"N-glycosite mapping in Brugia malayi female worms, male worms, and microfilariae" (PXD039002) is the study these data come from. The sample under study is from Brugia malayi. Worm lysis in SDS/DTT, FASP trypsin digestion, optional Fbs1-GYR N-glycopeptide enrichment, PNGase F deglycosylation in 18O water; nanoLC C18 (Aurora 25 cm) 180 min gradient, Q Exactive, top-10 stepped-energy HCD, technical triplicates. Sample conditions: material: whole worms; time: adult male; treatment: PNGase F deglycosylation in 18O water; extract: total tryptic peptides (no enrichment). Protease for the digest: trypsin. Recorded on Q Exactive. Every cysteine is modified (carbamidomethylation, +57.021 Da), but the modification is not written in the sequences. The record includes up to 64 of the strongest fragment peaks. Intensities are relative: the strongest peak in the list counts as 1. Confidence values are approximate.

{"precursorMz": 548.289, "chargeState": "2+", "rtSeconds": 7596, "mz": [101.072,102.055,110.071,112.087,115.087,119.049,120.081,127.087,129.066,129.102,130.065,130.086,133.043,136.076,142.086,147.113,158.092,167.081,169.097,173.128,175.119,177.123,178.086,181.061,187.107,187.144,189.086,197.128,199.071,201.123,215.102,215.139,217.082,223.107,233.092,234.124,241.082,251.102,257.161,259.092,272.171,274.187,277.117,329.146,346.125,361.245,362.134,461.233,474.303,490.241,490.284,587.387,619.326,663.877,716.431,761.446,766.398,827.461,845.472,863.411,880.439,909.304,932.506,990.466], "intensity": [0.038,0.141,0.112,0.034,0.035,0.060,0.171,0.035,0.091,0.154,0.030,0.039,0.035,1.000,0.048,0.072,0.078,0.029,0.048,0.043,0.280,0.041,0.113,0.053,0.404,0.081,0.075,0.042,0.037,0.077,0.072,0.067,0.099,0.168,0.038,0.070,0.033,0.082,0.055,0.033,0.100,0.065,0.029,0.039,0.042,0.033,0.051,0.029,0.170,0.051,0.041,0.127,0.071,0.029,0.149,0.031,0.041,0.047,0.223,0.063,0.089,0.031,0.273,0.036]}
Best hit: YSEELSLVR
Certainty: 99%
Modifications: none | Theoretical neutral mass: 1094.5608 Da | Explained intensity: 56% | Bonds covered: 7 of 8 | Species: Brugia malayi | Neutral mass: 1094.563 Da | Stretches of unproven order: S6-L7
Explained peaks: [(102.055, "E immonium"), (112.087, "R-NH3 immonium"), (136.076, "Y immonium"), (158.092, "y1-NH3"), (173.128, "int. LS-CO"), (175.119, "y1"), (189.086, "int. SE-CO"), (199.071, "int. SE-H2O"), (201.123, "int. LS"), (217.082, "int. SE"), (223.107, "a2"), (233.092, "b2-H2O"), (241.082, "int. EE-H2O"), (251.102, "b2"), (257.161, "y2-NH3"), (259.092, "int. EE"), (274.187, "y2"), (346.125, "int. SEE"), (362.134, "b3-H2O"), (474.303, "y4"), (587.387, "y5"), (716.431, "y6"), (827.461, "y7-H2O"), (845.472, "y7"), (932.506, "y8")]